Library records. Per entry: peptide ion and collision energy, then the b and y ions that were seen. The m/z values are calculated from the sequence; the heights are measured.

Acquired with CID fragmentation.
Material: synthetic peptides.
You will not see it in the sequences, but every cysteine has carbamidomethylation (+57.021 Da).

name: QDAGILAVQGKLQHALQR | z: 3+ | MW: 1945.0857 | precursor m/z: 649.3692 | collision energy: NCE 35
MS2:
175.119 Th / 1 [y1]
244.093 Th / 6 [b2]
244.153 Th / 6 [y4 2+]
303.178 Th / 2 [y2]
312.682 Th / 4 [y5 2+]
315.130 Th / 3 [b3]
372.151 Th / 3 [b4]
376.712 Th / 2 [y6 2+]
416.262 Th / 6 [y3]
433.254 Th / 5 [y7 2+]
485.235 Th / 5 [b5]
487.299 Th / 9 [y4]
497.301 Th / 4 [y8 2+]
525.812 Th / 13 [y9 2+]
541.304 Th / 3 [b11 2+]
589.841 Th / 21 [y10 2+]
598.320 Th / 3 [b6]
624.358 Th / 14 [y5]
639.375 Th / 32 [y11 2+]
661.875 Th / 2 [b13 2+]
669.357 Th / 1 [b7]
674.894 Th / 65 [y12 2+]
730.404 Th / 3 [b14 2+]
731.436 Th / 100 [y13 2+]
752.416 Th / 9 [y6]
765.923 Th / 2 [b15 2+]
768.425 Th / 1 [b8]
787.978 Th / 3 [y14 2+]
816.489 Th / 24 [y15 2+]
822.465 Th / 3 [b16 2+]
852.007 Th / 39 [y16 2+]
865.500 Th / 6 [y7]
886.494 Th / 2 [b17 2+]
896.484 Th / 1 [b9]
909.521 Th / 7 [y17 2+]
953.505 Th / 1 [b10]
993.595 Th / 1 [y8]
1050.617 Th / 1 [y9]
1081.600 Th / 1 [b11]
1178.675 Th / 1 [y10]
1194.684 Th / 1 [b12]
1277.744 Th / 1 [y11]
1322.743 Th / 1 [b13]

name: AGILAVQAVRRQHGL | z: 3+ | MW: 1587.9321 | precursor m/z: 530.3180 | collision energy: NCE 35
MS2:
189.123 Th / 1 [y2]
242.150 Th / 9 [b3]
305.675 Th / 1 [y5 2+]
326.182 Th / 1 [y3]
355.234 Th / 5 [b4]
383.725 Th / 1 [y6 2+]
426.271 Th / 6 [b5]
433.259 Th / 2 [y7 2+]
454.241 Th / 1 [y4]
468.778 Th / 3 [y8 2+]
490.306 Th / 1 [b10 2+]
525.340 Th / 1 [b6]
582.341 Th / 27 [y10 2+]
610.342 Th / 1 [y5]
617.860 Th / 100 [y11 2+]
632.386 Th / 1 [b12 2+]
653.398 Th / 1 [b7]
674.402 Th / 69 [y12 2+]
700.915 Th / 5 [b13 2+]
724.435 Th / 1 [b8]
729.426 Th / 1 [b14 2+]
730.944 Th / 12 [y13 2+]
759.455 Th / 13 [y14 2+]
766.443 Th / 1 [y6]
823.504 Th / 1 [b9]
979.605 Th / 1 [b10]

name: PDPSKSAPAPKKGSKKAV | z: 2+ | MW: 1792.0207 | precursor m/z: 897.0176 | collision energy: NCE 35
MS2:
317.218 Th / 1 [y3]
397.172 Th / 1 [b4]
426.217 Th / 1 [b9 2+]
445.313 Th / 1 [y4]
507.327 Th / 1 [y10 2+]
525.267 Th / 2 [b5]
555.853 Th / 1 [y11 2+]
589.367 Th / 2 [y6]
612.299 Th / 1 [b6]
631.349 Th / 1 [b13 2+]
634.888 Th / 1 [y13 2+]
683.336 Th / 2 [b7]
698.935 Th / 1 [y14 2+]
717.462 Th / 2 [y7]
738.912 Th / 1 [b15 2+]
742.451 Th / 1 [y15 2+]
790.978 Th / 100 [y16 2+]
802.960 Th / 6 [b16 2+]
838.478 Th / 5 [b17 2+]
845.557 Th / 1 [y8]
848.491 Th / 1 [y17 2+]
851.426 Th / 1 [b9]
942.609 Th / 3 [y9]
1013.647 Th / 1 [y10]
1076.573 Th / 1 [b11]
1110.699 Th / 11 [y11]
1181.736 Th / 3 [y12]
1204.668 Th / 1 [b12]
1261.690 Th / 1 [b13]
1268.769 Th / 4 [y13]
1348.722 Th / 1 [b14]
1396.863 Th / 1 [y14]
1476.817 Th / 1 [b15]
1483.896 Th / 1 [y15]
1580.948 Th / 1 [y16]

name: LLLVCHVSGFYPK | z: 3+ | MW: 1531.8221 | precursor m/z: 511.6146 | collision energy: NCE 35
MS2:
147.113 Th / 1 [y1]
227.175 Th / 9 [b2]
244.166 Th / 1 [y2]
306.163 Th / 1 [y5 2+]
340.259 Th / 2 [b3]
368.712 Th / 1 [b6 2+]
399.213 Th / 1 [y7 2+]
407.229 Th / 1 [y3]
418.247 Th / 1 [b7 2+]
439.328 Th / 1 [b4]
461.763 Th / 1 [b8 2+]
467.743 Th / 1 [y8 2+]
490.273 Th / 1 [b9 2+]
547.758 Th / 4 [y9 2+]
554.297 Th / 1 [y4]
563.807 Th / 1 [b10 2+]
597.292 Th / 13 [y10 2+]
599.359 Th / 1 [b5]
611.319 Th / 1 [y5]
645.339 Th / 1 [b11 2+]
653.834 Th / 100 [y11 2+]
698.351 Th / 2 [y6]
710.376 Th / 7 [y12 2+]
736.417 Th / 1 [b6]
797.419 Th / 2 [y7]
835.486 Th / 1 [b7]
922.518 Th / 1 [b8]
934.478 Th / 1 [y8]
979.539 Th / 1 [b9]
1094.509 Th / 1 [y9]
1126.608 Th / 1 [b10]

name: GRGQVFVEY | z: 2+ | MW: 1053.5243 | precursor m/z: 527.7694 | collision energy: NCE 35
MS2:
182.081 Th / 44 [y1]
200.109 Th / 1 [b4 2+]
214.130 Th / 2 [b2]
271.151 Th / 1 [b3]
311.124 Th / 29 [y2]
323.177 Th / 2 [b6 2+]
372.711 Th / 10 [b7 2+]
399.210 Th / 7 [b4]
410.192 Th / 17 [y3]
437.233 Th / 72 [b8 2+]
498.278 Th / 38 [b5]
499.259 Th / 77 [y8 2+]
557.261 Th / 13 [y4]
645.347 Th / 22 [b6]
656.329 Th / 3 [y5]
744.415 Th / 100 [b7]
784.388 Th / 1 [y6]
841.409 Th / 2 [y7]
873.458 Th / 78 [b8]
997.510 Th / 3 [y8]

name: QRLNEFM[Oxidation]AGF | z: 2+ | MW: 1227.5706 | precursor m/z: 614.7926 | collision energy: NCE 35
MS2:
223.108 Th / 16 [y2]
285.167 Th / 9 [b2]
294.145 Th / 24 [y3]
321.172 Th / 1 [b5 2+]
394.706 Th / 4 [b6 2+]
398.251 Th / 6 [b3]
441.180 Th / 22 [y4]
468.224 Th / 28 [b7 2+]
503.742 Th / 48 [b8 2+]
512.294 Th / 16 [b4]
532.253 Th / 100 [b9 2+]
588.249 Th / 39 [y5]
641.337 Th / 39 [b5]
717.291 Th / 6 [y6]
788.405 Th / 30 [b6]
831.334 Th / 4 [y7]
935.440 Th / 71 [b7]
944.418 Th / 13 [y8]
1006.477 Th / 24 [b8]
1063.499 Th / 12 [b9]
1100.519 Th / 1 [y9]

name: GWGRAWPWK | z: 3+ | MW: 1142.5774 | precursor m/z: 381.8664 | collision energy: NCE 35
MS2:
147.113 Th / 1 [y1]
229.119 Th / 1 [b4 2+]
244.108 Th / 27 [b2]
264.638 Th / 1 [b5 2+]
301.130 Th / 1 [b3]
308.666 Th / 1 [y4 2+]
333.192 Th / 1 [y2]
357.677 Th / 19 [b6 2+]
406.204 Th / 1 [b7 2+]
422.235 Th / 1 [y6 2+]
430.245 Th / 14 [y3]
450.746 Th / 100 [y7 2+]
457.231 Th / 1 [b4]
499.243 Th / 1 [b8 2+]
528.268 Th / 1 [b5]
543.785 Th / 1 [y8 2+]
616.324 Th / 1 [y4]
687.361 Th / 1 [y5]
714.347 Th / 1 [b6]
900.484 Th / 1 [y7]

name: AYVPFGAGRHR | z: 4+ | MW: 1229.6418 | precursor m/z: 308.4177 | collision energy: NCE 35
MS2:
156.765 Th / 1 [y3 3+]
175.119 Th / 2 [y1]
175.772 Th / 1 [y4 3+]
199.451 Th / 1 [y5 3+]
218.458 Th / 7 [y6 3+]
235.108 Th / 3 [b2]
263.154 Th / 3 [y4 2+]
267.481 Th / 1 [y7 3+]
298.672 Th / 7 [y5 2+]
299.832 Th / 6 [y8 3+]
327.183 Th / 100 [y6 2+]
332.854 Th / 11 [y9 3+]
334.176 Th / 3 [b3]
352.851 Th / 1 [b10 3+]
387.209 Th / 1 [y10 3+]
400.717 Th / 5 [y7 2+]
431.229 Th / 22 [b4]
449.244 Th / 3 [y8 2+]
460.243 Th / 1 [b9 2+]
468.279 Th / 1 [y3]
498.778 Th / 1 [y9 2+]
525.300 Th / 1 [y4]
578.297 Th / 1 [b5]
580.310 Th / 1 [y10 2+]
635.319 Th / 1 [b6]
653.359 Th / 1 [y6]

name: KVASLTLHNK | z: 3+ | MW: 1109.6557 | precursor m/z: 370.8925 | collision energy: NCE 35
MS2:
114.589 Th / 1 [b2 2+]
131.081 Th / 1 [y2 2+]
147.113 Th / 13 [y1]
193.624 Th / 1 [b4 2+]
199.611 Th / 9 [y3 2+]
228.171 Th / 5 [b2]
250.166 Th / 3 [b5 2+]
256.153 Th / 14 [y4 2+]
261.156 Th / 14 [y2]
299.208 Th / 6 [b3]
300.689 Th / 5 [b6 2+]
306.677 Th / 28 [y5 2+]
357.231 Th / 11 [b7 2+]
363.219 Th / 7 [y6 2+]
386.240 Th / 7 [b4]
398.215 Th / 38 [y3]
406.735 Th / 13 [y7 2+]
425.761 Th / 17 [b8 2+]
442.253 Th / 70 [y8 2+]
482.782 Th / 30 [b9 2+]
491.788 Th / 100 [y9 2+]
499.324 Th / 35 [b5]
511.299 Th / 28 [y4]
600.372 Th / 9 [b6]
612.346 Th / 14 [y5]
713.456 Th / 2 [b7]
725.430 Th / 2 [y6]
812.462 Th / 3 [y7]
883.500 Th / 1 [y8]

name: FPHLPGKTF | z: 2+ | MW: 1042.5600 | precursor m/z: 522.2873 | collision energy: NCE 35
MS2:
166.086 Th / 3 [y1]
245.128 Th / 1 [b2]
248.139 Th / 1 [b4 2+]
267.134 Th / 4 [y2]
325.176 Th / 1 [b6 2+]
331.697 Th / 1 [y6 2+]
382.187 Th / 5 [b3]
389.224 Th / 1 [b7 2+]
395.229 Th / 1 [y3]
400.227 Th / 100 [y7 2+]
439.748 Th / 14 [b8 2+]
448.753 Th / 3 [y8 2+]
452.250 Th / 1 [y4]
495.271 Th / 7 [b4]
549.303 Th / 20 [y5]
592.324 Th / 1 [b5]
649.346 Th / 1 [b6]
662.387 Th / 3 [y6]
777.441 Th / 4 [b7]
799.446 Th / 2 [y7]
878.488 Th / 5 [b8]
896.499 Th / 1 [y8]

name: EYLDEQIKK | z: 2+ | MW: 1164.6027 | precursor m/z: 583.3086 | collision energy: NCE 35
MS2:
275.208 Th / 33 [y2]
293.113 Th / 26 [b2]
323.200 Th / 2 [y5 2+]
380.714 Th / 12 [y6 2+]
388.292 Th / 37 [y3]
406.197 Th / 7 [b3]
437.256 Th / 50 [y7 2+]
510.256 Th / 2 [b8 2+]
516.350 Th / 26 [y4]
518.787 Th / 48 [y8 2+]
521.224 Th / 20 [b4]
645.393 Th / 77 [y5]
650.267 Th / 4 [b5]
760.420 Th / 97 [y6]
778.325 Th / 9 [b6]
873.504 Th / 100 [y7]
891.409 Th / 21 [b7]
1019.504 Th / 16 [b8]
1036.567 Th / 2 [y8]